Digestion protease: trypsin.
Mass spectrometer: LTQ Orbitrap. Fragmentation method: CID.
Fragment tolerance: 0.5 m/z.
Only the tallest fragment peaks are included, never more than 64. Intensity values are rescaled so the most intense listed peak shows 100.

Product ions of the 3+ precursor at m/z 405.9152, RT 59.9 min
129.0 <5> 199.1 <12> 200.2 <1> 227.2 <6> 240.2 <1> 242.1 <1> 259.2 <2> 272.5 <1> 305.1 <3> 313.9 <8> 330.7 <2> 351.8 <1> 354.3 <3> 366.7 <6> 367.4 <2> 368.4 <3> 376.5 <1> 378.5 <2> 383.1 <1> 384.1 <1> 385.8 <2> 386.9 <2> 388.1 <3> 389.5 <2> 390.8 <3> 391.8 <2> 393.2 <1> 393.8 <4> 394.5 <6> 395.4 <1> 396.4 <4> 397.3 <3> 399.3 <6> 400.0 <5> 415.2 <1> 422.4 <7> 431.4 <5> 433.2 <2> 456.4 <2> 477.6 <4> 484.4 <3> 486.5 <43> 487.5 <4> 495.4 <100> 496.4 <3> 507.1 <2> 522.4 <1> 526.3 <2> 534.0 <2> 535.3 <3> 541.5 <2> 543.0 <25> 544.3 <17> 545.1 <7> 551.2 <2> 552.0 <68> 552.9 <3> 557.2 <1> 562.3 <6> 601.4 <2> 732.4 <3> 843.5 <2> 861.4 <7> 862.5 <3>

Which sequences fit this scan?
ILKEGIEKTGK
Confidence: 0.99
Runners-up: none found

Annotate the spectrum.
m/z 129.0: y1-18
m/z 199.1: a2
m/z 227.2: b2
m/z 305.1: y3
m/z 366.7: y7^2
m/z 431.4: y8^2
m/z 433.2: y4
m/z 484.4: b4
m/z 486.5: y9-18^2
m/z 495.4: y9^2
m/z 535.3: b10^2
m/z 543.0: y10-18^2
m/z 544.3: y5-18
m/z 552.0: y10^2
m/z 562.3: y5
m/z 732.4: y7
m/z 861.4: y8
m/z 862.5: y8 13C

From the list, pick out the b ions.
b2, b4 and b10.